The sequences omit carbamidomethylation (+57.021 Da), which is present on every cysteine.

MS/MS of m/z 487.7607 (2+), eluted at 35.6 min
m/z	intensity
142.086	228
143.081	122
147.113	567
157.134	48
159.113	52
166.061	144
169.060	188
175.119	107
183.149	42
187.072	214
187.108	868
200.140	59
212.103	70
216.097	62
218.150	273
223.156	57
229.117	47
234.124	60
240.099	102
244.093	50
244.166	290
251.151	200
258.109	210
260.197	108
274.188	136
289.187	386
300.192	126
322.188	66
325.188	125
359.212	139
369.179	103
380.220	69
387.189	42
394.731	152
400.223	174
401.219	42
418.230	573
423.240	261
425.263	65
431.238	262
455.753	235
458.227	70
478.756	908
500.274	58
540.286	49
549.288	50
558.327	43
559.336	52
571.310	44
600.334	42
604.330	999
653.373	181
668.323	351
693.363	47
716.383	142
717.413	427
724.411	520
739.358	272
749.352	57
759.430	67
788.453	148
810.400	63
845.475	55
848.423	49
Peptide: EQLTNELK
ID confidence: 0.95
PTMs: none; Theoretical neutral mass: 973.5080 Da; Precursor mass error: -1.2 ppm; Intensity explained: 33%; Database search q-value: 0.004; Source protein: ABC-type antimicrobial peptide transporter, permease component (Bd1112, Q6MNW8); Residues: 230-237; Species: Bdellovibrio bacteriovorus; Neutral mass: 973.507 Da; Stretches of unproven order: T4-E6
What each peak is:
mz,ion
147.113,y1+
240.099,b2-H2O+
258.109,b2+
260.197,y2+
359.212,y6++
423.240,y7++
458.227,internal LTNE
478.756,precursor-H2O++
604.330,y5+
717.413,y6+
810.400,b7-H2O+
845.475,y7+
Likely also present: IHAIHEVR, charge 2, m/z 487.78; its peaks: y1+ 175.119, b2+ 251.151, y2+ 274.188, b3+ 322.188, y4+ 540.286, y5+ 653.373, y6+ 724.411

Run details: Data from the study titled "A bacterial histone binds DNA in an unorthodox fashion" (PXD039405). Sample conditions: organism: Bdellovibrio bacteriovorus; material: cells; extract: whole cell extract; method: Q Exactive, HCD, 120 min gradient. Protease: trypsin. Precursors were fragmented using HCD.